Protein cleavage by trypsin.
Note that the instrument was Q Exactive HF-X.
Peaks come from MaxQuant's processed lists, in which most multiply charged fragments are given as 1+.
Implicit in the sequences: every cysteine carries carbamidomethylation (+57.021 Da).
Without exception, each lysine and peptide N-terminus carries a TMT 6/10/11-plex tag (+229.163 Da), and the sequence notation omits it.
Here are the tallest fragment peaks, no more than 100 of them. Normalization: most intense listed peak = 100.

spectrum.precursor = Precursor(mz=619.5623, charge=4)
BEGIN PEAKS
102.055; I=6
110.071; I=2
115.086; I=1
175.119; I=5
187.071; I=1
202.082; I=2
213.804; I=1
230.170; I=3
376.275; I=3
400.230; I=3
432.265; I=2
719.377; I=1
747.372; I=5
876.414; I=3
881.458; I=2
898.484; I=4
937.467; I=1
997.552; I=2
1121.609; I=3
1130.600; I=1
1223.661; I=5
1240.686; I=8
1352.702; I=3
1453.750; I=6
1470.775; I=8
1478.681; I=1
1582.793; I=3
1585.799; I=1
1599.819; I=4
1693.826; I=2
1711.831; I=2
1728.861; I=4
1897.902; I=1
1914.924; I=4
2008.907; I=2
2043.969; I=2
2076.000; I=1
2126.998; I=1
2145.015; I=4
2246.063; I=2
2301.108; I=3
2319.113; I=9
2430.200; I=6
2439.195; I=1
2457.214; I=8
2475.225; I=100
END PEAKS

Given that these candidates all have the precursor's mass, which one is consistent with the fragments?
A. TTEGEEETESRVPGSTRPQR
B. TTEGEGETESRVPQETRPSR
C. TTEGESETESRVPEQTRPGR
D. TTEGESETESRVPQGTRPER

Candidate A.

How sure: firm
Peak identities: immonium E (102.055), y1+ (175.119), whole tag (230.170), y3+ (400.230), b2+ (432.265), a5+ (719.377), b5+ (747.372), b6+ (876.414), y8-NH3+ (881.458), y8+ (898.484), y9+ (997.552), y11-NH3+ (1223.661), y11+ (1240.686), y12-NH3+ (1352.702), y13-NH3+ (1453.750), y13+ (1470.775), b11+ (1478.681), y14-NH3+ (1582.793), y14+ (1599.819), y15-NH3+ (1711.831), y15+ (1728.861), y17-NH3+ (1897.902), y17+ (1914.924), y18+ (2043.969), b17+ (2076.000), y19-H2O+ (2126.998), y19+ (2145.015), b19+ (2301.108), precursor+ (2475.225)